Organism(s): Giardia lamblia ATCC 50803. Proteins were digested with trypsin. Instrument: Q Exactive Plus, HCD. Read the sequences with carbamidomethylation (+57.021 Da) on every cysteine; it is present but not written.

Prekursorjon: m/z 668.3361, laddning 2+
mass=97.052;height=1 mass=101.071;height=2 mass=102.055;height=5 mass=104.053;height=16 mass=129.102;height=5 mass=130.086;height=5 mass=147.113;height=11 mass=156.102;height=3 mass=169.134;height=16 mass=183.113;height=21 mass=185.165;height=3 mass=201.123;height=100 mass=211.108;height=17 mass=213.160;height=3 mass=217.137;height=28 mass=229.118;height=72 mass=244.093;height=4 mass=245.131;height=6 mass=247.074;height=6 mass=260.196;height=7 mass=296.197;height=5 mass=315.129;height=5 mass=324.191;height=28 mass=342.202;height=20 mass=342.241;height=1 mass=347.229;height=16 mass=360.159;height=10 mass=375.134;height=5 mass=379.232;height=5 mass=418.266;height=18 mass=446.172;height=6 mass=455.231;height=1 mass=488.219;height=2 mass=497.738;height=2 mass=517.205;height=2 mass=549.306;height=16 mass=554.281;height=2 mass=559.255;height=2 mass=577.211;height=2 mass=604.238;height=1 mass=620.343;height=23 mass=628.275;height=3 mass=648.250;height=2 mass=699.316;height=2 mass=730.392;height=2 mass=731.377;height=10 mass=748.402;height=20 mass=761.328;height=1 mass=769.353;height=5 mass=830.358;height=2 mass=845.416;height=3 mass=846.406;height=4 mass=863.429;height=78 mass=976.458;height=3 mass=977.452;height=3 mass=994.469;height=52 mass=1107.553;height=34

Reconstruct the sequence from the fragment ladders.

The neutral mass of the precursor (m/z 668.3361, 2+) is 1334.658 Da.

The y-ion series, read from the C-terminus, with a start of 19.018 (water plus a proton):
y1 147.113: +128.095 = K
y2 260.196: +113.083 = L/I
y3 347.229: +87.033 = S
y4 418.266: +71.037 = A
y5 549.306: +131.040 = M
y6 620.343: +71.037 = A
y7 748.402: +128.059 = Q
y8 863.429: +115.027 = D
y9 994.469: +131.040 = M
y10 1107.553: +113.084 = L/I
Delta mass, final y ion to intact peptide (MH+): 228.11 = maybe D + L/I, or E + V, or M + P; order not shown

b series, read from the N-terminus, starting from a proton (1.007):
b2 229.118: +228.111 = maybe D + L/I, or E + V, or M + P; order not shown
b3 342.202: +113.084 = L/I

Partial sequence: <228.111>LMDQAMASLK. Read L as L or I.

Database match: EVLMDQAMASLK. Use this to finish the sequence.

228.111 Da is EV, whose residues add up to 228.111.
The peptide's calculated mass is 1334.657 Da.

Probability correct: 0.99
Peak annotations: 147.113 (y1), 260.196 (y2), 347.229 (y3), 418.266 (y4), 549.306 (y5), 620.343 (y6), 748.402 (y7), 863.429 (y8), 994.469 (y9), 497.738 (y9^2+), 1107.553 (y10), 554.281 (y10^2+), 229.118 (b2), 342.202 (b3), 129.102 (y1-18), 130.086 (y1-17), 730.392 (y7-18), 731.377 (y7-17), 845.416 (y8-18), 846.406 (y8-17), 976.458 (y9-18), 977.452 (y9-17), 211.108 (b2-18), 324.191 (b3-18), 455.231 (b4-18), 769.353 (b7-18), 102.055 (a1), 201.123 (a2), 185.165 (internal VL-28), 213.160 (internal VL), 217.137 (internal LM-28), 244.093 (internal DQ), 245.131 (internal LM), 247.074 (internal MD), 315.129 (internal DQA), 360.159 (internal LMD), 375.134 (internal MDQ), 446.172 (internal MDQA), 488.219 (internal LMDQ), 101.071 (imm(Q)), 104.053 (imm(M))